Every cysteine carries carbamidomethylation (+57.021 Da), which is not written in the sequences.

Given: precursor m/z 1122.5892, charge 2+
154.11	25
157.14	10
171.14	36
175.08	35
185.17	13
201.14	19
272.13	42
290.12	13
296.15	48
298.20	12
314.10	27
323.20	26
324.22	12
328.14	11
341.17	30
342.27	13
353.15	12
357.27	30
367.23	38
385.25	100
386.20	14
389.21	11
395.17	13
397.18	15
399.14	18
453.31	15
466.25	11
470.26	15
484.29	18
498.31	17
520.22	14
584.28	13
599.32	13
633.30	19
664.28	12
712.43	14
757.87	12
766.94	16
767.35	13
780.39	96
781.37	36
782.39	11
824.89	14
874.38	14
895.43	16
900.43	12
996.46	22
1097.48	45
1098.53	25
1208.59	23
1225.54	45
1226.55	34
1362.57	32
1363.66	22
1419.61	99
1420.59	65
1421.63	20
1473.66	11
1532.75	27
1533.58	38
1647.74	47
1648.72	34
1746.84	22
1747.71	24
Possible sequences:
- LSLAIVDIGHQTTDFLMVDR, very high, 99%
Mods: none
Elemental formula: C99H162N26O31S
Mass error: +0.8 ppm
Protein: Uncharacterized protein (Tery_4593, Q10W05)
Protein positions: 204-223
Labelled peaks: y1-H2O = 157.14, y1 = 175.08, b2 = 201.14, y2-H2O = 272.13, y2 = 290.12, b3-H2O = 296.15, b3 = 314.10, a4 = 357.27, b4-H2O = 367.23, b4 = 385.25, b4 M+1 = 386.20, y3 = 389.21, a5 = 470.26, b5 = 498.31, y4 = 520.22, y5 = 633.30, b7 = 712.43, y13-H2O²⁺ = 757.87, y13²⁺ = 766.94, y6 = 780.39, y6 M+1 = 781.37, y14²⁺ = 824.89, y15²⁺ = 874.38, y7 = 895.43, y8 = 996.46, y9 = 1097.48, y9 M+1 = 1098.53, y10-NH3 = 1208.59, y10 = 1225.54, y10 M+1 = 1226.55, y11 = 1362.57, y11 M+1 = 1363.66, y12 = 1419.61, y12 M+1 = 1420.59, y13 = 1532.75, y14 = 1647.74, y14 M+1 = 1648.72, y15 = 1746.84, y15 M+1 = 1747.71

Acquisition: Species: Trichodesmium erythraeum IMS101. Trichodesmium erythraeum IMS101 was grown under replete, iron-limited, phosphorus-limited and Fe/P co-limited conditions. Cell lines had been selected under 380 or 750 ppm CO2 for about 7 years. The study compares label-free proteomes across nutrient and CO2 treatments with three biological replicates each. Sample details: strain: IMS101. Protease: trypsin. Measurements were performed with Orbitrap Fusion as the instrument. Expect fragment mass errors of up to 0.5 m/z.